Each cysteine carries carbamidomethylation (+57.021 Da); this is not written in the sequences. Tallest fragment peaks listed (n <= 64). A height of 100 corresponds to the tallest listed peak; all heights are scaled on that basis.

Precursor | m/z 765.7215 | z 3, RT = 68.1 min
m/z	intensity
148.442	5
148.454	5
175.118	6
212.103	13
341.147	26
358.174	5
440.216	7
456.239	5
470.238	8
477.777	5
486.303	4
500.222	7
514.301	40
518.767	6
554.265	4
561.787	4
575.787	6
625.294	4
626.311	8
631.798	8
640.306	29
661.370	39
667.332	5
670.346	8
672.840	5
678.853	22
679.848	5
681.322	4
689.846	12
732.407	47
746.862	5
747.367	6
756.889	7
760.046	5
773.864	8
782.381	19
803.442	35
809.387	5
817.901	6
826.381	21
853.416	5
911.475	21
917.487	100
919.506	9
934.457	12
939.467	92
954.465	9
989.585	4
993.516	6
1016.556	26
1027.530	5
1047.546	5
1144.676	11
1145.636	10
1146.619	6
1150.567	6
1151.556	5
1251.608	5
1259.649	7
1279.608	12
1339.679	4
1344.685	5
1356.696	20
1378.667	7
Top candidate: GNDGRPTQLPNEVNAAFPLER (0.99)
Modifications: none
Calculated monoisotopic mass: 2294.1404 Da
Error: +1.0 ppm
Backbone bonds with an ion: 12 of 20
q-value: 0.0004
Precursor neutral mass: 2294.143 Da
Stretches of unproven order: G1-R5, P6-Q8, P18-E20
Explained peaks:
y1 175.118
y4 514.301
y5 661.370
y6 732.407
y7 803.442
y8 917.487
y9 1016.556
y11 1259.649
y12 1356.696
y12++ 678.853
b5 500.222
b8 826.381
b9 939.467
b9++ 470.238
b10++ 518.767
b11 1150.567
b11++ 575.787
b12 1279.608
b12++ 640.306
b13 1378.667
b13++ 689.846
b14++ 746.862
b15++ 782.381
b16++ 817.901
y12-NH3 1339.679
y12-NH3++ 670.346
b12-NH3++ 631.798
b13-NH3++ 681.322
b15-NH3++ 773.864
b16-NH3++ 809.387
a9 911.475
a12 1251.608
p-NH3+++ 760.046
internal-PN 212.103
internal-PNE 341.147
internal-PNEV 440.216
internal-PNEVNA 625.294
b14++ M+1 747.367

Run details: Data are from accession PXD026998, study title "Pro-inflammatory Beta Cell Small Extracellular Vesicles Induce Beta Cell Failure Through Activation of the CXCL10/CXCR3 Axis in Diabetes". Sample organism: Mus musculus. Conditions of this sample: strain: MIN6; material: small extracellular vesicles from beta cells. The enzyme used for digestion was trypsin. Instrument: Orbitrap Fusion Lumos, HCD.